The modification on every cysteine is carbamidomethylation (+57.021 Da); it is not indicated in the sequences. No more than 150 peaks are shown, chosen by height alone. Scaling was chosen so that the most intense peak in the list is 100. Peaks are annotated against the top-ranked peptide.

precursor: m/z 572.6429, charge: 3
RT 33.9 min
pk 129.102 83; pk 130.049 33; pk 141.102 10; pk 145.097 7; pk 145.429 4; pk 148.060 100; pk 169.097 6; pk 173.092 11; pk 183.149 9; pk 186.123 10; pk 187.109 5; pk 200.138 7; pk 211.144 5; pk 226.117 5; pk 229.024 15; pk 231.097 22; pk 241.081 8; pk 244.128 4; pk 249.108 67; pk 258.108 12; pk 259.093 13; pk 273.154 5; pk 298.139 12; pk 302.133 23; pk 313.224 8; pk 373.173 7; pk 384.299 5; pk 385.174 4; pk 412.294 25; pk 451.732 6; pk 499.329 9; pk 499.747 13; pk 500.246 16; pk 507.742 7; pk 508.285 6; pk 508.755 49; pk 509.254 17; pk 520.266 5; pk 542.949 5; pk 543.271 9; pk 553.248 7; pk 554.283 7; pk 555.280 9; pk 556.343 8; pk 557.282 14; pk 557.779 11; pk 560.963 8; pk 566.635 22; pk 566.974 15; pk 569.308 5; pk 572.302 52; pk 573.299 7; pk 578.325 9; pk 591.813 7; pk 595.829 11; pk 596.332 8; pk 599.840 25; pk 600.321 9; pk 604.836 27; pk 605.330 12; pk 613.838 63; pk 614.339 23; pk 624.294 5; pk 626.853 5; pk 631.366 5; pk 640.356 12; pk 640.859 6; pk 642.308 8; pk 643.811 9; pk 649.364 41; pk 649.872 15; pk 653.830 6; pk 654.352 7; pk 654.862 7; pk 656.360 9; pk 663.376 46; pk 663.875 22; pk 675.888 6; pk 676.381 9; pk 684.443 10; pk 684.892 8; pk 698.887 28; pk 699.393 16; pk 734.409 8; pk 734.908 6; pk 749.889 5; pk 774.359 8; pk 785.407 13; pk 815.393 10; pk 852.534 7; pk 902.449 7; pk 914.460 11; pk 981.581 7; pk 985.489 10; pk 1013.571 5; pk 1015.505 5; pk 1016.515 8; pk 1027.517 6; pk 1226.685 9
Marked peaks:
y1: 148.06
y2: 249.11
b13++: 613.84
b14++: 663.38
y1-H2O: 130.05
b15++: 698.89
b13-H2O++: 604.84
b4: 412.29
b13++ M+1: 614.34
y3-H2O: 302.13
precursor-H2O+++: 566.64
y2-H2O: 231.10
b14++ M+1: 663.88
b15++ M+1: 699.39
precursor-H2O+++ M+1: 566.97
y17-H2O++: 785.41
b13-NH3++: 605.33
int(PAE): 298.14
int(AT): 173.09
int(PA-CO): 141.10
int(GK): 186.12
b7: 684.44
y6-H2O: 543.27
b13: 1226.69
b5: 499.33
y14-H2O++: 643.81
b12++: 578.33
b3: 313.22
b16++: 734.41
b6: 556.34
b2: 200.14
b14-NH3++: 654.86
int(AT-CO): 145.10
b9: 852.53
y4-H2O: 373.17
b10: 981.58
int(PA): 169.10
b16++ M+1: 734.91
a4: 384.30
b12-H2O++: 569.31
y16-H2O++: 749.89
int(SGK): 273.15
int(VSG-H2O): 226.12
int(VS): 187.11
int(PAES): 385.17
int(VSG): 244.13
Peptide candidates:
* KALVSGKPAESSAVAATE: confident
Molecular formula: C73H126N20O27
Share of listed intensity explained: 54%
Bonds covered: 14 of 17
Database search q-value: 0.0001

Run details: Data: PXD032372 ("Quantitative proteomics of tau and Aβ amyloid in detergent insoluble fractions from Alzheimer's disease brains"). Species: Homo sapiens. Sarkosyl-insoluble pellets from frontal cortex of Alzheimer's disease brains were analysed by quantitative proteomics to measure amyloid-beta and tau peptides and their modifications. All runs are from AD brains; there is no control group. Sample conditions: material: frontal cortex; clinical group: Alzheimer's disease. The peptides come from proteins digested with Lys-N. Instrument: Orbitrap Eclipse (fragmentation by HCD).